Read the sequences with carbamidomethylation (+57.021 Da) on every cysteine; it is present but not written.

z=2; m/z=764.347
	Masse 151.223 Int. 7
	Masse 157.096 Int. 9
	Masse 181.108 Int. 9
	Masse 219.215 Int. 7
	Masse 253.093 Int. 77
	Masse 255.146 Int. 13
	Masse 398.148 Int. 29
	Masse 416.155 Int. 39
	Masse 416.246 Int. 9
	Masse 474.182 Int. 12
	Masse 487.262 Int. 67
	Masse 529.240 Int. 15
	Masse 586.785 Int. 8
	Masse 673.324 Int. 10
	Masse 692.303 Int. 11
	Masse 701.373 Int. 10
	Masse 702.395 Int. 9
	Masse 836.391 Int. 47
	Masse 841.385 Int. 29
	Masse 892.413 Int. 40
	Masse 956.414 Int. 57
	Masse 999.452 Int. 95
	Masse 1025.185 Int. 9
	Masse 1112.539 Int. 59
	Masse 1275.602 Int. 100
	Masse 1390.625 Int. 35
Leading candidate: HDYLYYADQSPR
Est. probability: 0.99
Not ruled out: n/a
Intensity explained: 74%
Order not fixed by the main ion series: A7-D8, Q9-R12
Fragment assignments: [(487.26, "y4"), (673.32, "y6"), (836.39, "y7"), (999.45, "y8"), (1112.54, "y9"), (1275.60, "y10"), (1390.63, "y11"), (253.09, "b2"), (416.16, "b3"), (529.24, "b4"), (692.30, "b5"), (255.15, "y2-NH3"), (398.15, "b3-H2O")]

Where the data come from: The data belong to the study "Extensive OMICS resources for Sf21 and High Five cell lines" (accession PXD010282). The study covers Spodoptera frugiperda and Trichoplusia ni. Sample conditions: strain: High Five; material: cells; extract: tryptic peptides, high pH reversed-phase prefractionated; method: MaxQuant Andromeda peak list, HCD FTMS. The protein sample was treated with trypsin for digestion. Peaks come from MaxQuant's processed lists, in which most multiply charged fragments are given as 1+.